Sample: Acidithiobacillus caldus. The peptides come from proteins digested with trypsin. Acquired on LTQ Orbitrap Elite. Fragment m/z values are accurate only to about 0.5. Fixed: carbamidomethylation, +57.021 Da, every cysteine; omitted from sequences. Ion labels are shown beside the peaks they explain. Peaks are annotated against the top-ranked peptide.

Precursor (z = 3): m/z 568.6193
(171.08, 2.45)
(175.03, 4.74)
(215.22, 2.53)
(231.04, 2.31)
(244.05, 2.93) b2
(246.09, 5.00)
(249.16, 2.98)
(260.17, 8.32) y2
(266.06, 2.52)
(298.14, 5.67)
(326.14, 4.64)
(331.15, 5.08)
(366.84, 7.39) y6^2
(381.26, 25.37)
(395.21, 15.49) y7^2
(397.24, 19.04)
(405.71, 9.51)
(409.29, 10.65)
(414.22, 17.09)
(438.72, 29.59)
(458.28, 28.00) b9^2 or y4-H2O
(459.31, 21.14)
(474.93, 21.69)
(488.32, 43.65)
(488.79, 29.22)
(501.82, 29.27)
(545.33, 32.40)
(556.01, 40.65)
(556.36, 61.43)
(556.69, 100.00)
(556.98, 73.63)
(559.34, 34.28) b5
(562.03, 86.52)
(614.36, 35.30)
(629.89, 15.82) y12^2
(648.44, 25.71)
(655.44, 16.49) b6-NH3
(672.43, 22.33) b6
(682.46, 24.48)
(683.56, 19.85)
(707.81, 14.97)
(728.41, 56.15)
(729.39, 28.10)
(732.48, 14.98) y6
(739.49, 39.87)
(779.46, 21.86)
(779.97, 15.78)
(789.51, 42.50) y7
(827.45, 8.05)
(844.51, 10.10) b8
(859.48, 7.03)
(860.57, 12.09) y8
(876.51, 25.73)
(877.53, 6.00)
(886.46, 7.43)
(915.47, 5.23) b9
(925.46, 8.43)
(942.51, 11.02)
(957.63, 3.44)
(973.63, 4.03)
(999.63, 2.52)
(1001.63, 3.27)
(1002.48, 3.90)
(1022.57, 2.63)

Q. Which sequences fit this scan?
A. ENTTIIDGAGQQSEIK 99%

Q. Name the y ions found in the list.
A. y2, y6, y7, y8 and y12.

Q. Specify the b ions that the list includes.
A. b2, b5, b6, b8 and b9.